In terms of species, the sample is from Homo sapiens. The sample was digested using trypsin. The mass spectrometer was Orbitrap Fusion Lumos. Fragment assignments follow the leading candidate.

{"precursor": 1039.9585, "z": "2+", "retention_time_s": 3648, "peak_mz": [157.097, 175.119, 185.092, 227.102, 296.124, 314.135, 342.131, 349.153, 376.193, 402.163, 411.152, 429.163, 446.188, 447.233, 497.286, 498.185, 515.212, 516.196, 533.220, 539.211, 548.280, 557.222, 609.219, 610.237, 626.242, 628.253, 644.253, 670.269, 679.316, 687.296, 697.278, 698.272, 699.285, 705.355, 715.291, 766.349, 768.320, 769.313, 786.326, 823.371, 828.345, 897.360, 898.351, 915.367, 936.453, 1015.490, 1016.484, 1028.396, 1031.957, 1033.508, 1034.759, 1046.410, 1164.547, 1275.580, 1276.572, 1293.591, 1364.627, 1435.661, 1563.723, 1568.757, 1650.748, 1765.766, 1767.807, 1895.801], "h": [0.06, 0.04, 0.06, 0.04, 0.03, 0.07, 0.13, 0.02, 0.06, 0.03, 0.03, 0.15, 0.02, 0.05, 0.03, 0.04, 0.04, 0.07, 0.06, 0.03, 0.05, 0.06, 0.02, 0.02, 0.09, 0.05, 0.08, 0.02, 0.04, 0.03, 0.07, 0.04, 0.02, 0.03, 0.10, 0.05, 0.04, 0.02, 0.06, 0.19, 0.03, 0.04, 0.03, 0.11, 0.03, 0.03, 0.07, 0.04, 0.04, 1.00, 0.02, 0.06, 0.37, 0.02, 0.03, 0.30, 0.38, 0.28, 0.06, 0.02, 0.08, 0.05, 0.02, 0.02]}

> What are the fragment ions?
175.119 y(1); 376.193 y(3); 447.233 y(4); 548.280 y(5); 679.316 y(6); 766.349 y(7); 823.371 y(8); 936.453 y(9); 1033.508 y(10); 1164.547 y(11); 1293.591 y(12); 1364.627 y(13); 1435.661 y(14); 1563.723 y(15); 1650.748 y(16); 1765.766 y(17); 185.092 b(2); 314.135 b(3); 429.163 b(4); 516.196 b(5); 644.253 b(6); 715.291 b(7); 786.326 b(8); 915.367 b(9); 1046.410 b(10); 1015.490 y(10)-18; 1016.484 y(10)-17; 1275.580 y(12)-18; 1276.572 y(12)-17; 296.124 b(3)-18; 411.152 b(4)-18; 498.185 b(5)-18; 626.242 b(6)-18; 697.278 b(7)-18; 768.320 b(8)-18; 897.360 b(9)-18; 898.351 b(9)-17; 1028.396 b(10)-18; 157.097 a(2); 687.296 a(7); 227.102 PE internal; 342.131 PED internal; 402.163 DSQA internal; 557.222 PEDSQ internal; 628.253 PEDSQA internal

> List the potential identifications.
SPEDSQAAEMPIGSMTASNR, 99%

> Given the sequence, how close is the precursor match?
The error is -1.0 ppm, given a calculated m/z of 1039.9595.